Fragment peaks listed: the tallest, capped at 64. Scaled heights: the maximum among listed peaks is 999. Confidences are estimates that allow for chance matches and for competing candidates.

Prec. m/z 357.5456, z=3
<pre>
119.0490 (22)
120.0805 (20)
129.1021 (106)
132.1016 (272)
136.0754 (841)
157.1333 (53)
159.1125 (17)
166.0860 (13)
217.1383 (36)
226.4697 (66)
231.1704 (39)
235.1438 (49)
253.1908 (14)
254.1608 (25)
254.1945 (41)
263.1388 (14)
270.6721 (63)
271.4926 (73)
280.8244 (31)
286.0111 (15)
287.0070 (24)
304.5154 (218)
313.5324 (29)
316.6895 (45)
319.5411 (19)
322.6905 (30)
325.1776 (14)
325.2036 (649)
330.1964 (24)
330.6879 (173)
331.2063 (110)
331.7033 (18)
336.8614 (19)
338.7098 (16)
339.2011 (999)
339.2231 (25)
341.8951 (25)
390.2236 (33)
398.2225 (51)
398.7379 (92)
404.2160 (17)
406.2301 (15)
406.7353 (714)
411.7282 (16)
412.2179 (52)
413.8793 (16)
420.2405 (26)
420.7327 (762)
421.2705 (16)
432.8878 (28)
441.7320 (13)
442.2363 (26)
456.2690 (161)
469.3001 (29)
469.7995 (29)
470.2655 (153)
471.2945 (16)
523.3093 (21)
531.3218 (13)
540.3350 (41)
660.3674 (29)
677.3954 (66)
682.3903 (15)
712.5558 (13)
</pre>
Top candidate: RRLNHYVL - high
Elemental formula: C48H79N17O11 | Calculated mass: 1069.6145 Da | Mass error: +0.4 ppm | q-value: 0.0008 | Organism: Homo sapiens | Order taken from the database: R1-N4
Peak identities: y1 (132.1016) | immonium Y (136.0754) | y2 (231.1704) | int YV-CO (235.1438) | int YV (263.1388) | b4++ (270.6721) | b5-H2O++ (330.1964) | b5-NH3++ (330.6879) | b5++ (339.2011) | b6-H2O++ (411.7282) | b6-NH3++ (412.2179) | b6++ (420.7327) | b7++ (470.2655) | b4-NH3 (523.3093) | b4 (540.3350) | b5-NH3 (660.3674) | b5 (677.3954)

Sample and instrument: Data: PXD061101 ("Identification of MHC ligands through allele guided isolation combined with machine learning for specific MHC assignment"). The sample was sourced from Homo sapiens. The sample: strain: LP-1; material: cell line MHC class I immunopeptides; extract: 50% acetonitrile C18 elution. Measurement was carried out with no protease digestion. Instrument = Q Exactive; fragmentation = HCD.